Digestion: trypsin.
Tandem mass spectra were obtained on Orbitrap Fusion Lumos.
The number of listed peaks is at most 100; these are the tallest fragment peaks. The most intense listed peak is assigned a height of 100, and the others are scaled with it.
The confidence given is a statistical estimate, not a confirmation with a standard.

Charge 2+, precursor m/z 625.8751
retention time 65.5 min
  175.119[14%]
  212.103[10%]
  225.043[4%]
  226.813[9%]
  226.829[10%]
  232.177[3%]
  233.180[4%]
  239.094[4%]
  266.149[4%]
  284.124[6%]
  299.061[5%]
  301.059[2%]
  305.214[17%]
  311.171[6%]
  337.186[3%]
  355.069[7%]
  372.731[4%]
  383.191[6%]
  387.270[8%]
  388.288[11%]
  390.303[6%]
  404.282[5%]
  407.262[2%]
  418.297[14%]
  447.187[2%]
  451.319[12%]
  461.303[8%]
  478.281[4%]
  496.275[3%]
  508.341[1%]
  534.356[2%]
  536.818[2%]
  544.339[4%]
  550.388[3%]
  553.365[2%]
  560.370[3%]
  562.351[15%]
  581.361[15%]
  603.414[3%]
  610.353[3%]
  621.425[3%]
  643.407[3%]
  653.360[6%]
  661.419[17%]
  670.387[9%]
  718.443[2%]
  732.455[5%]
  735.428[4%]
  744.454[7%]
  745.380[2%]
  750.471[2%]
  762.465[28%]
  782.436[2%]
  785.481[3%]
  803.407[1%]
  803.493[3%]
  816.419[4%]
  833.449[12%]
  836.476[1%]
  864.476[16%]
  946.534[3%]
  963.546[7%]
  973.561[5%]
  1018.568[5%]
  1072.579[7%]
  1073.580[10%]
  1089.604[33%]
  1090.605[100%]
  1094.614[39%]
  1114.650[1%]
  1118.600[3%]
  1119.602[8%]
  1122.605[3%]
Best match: [+304.2071]-IYPGQ[+0.9840]VLR
Confidence: high
Runners-up: nothing close
PTMs: a TMTpro tag on the N-terminus and deamidation on Q5
Calculated monoisotopic mass: 1249.7355 Da
Backbone bonds with an ion: 6 of 7
Observed mass: 1249.736 Da
Fragment annotation:
305.214,whole tag
864.476,b5+
581.361,b2+
418.297,b1+
175.119,y1+
833.449,y7+
670.387,y6+
387.270,y3+
963.546,b6+
653.360,y6-NH3+
383.191,internal PGQ[+0.9840]V
390.303,a1+
284.124,internal PGQ[+0.9840]
816.419,y7-NH3+
735.428,b4+
496.275,internal PGQ[+0.9840]VL
447.187,internal YPGQ[+0.9840]
553.365,a2+
836.476,a5+